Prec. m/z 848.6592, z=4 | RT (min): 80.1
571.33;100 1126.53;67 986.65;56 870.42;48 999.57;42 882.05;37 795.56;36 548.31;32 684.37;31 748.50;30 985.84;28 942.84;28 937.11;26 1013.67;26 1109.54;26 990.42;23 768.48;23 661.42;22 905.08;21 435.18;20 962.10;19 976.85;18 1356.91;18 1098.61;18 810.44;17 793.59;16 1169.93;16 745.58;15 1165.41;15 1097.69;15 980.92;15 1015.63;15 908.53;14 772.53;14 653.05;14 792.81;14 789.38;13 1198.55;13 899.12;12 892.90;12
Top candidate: not identified

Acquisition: The study's record names Mus musculus and Rattus norvegicus. Conditions of this sample: method: Orbitrap Elite, nanoLC-MS/MS, CID top-10, positive; genotype: Noelin-1/2/3 triple knockout; treatment: affinity purification with anti-GluA1-4 antibody mix. Peptides were generated by digestion with trypsin. The fragments were produced by CID. Expect fragment mass errors of up to 0.5 m/z.